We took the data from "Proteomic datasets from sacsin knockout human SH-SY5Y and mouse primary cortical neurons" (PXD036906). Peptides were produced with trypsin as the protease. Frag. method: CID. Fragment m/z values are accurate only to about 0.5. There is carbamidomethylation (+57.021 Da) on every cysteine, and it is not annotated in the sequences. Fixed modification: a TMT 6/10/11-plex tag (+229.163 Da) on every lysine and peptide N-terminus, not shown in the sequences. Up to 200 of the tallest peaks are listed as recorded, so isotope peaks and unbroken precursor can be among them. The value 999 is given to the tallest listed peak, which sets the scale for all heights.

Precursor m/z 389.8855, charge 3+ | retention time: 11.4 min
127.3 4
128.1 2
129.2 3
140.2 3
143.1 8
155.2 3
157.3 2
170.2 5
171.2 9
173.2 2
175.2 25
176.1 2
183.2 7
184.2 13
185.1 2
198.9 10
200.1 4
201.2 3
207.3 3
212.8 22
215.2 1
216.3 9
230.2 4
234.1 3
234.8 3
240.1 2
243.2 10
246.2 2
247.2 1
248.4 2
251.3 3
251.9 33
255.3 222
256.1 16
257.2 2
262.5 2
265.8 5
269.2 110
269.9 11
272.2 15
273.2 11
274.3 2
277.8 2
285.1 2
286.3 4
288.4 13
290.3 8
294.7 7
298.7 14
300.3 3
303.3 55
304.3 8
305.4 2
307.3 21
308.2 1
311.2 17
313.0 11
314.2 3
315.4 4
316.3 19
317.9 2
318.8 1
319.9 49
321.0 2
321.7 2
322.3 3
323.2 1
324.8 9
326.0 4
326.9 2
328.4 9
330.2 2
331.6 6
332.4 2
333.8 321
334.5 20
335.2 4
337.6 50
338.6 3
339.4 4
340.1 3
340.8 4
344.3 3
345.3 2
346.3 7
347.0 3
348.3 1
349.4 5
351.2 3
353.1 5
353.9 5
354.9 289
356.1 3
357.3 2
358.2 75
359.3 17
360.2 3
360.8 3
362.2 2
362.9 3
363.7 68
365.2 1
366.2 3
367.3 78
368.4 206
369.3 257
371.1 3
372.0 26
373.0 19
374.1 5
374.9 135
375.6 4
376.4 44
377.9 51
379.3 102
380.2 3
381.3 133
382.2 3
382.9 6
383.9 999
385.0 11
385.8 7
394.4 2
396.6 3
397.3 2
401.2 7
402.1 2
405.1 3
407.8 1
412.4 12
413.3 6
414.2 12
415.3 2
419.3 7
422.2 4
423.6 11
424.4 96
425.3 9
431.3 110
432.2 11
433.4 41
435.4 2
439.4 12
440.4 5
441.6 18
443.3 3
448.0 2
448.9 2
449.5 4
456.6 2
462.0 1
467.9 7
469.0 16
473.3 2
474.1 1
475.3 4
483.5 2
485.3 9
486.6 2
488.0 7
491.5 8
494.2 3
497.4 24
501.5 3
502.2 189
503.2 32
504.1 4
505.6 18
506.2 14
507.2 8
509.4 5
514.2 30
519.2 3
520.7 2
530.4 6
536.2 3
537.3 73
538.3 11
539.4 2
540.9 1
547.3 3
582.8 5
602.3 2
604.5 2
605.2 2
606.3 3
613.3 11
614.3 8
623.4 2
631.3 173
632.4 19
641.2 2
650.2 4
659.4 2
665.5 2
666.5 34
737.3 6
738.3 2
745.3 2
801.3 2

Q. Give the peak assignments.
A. 175.2: y1 | 303.3: y2 | 431.3: y3 | 502.2: y4 | 251.9: y4 2+ | 631.3: y5 | 367.3: b1 | 424.4: b2 | 212.8: b2 2+ | 537.3: b3 | 269.2: b3 2+ | 666.5: b4 | 333.8: b4 2+ | 369.3: b5 2+ | 433.4: b6 2+ | 497.4: b7 2+ | 307.3: y5-H2O 2+ | 363.7: y6-H2O 2+ | 383.9: parent-H2O 3+ | 425.3: b2 M+1 | 432.2: y3 M+1 | 503.2: y4 M+1 | 538.3: b3 M+1 | 632.4: y5 M+1

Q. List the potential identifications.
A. HGLEAQQR (secure)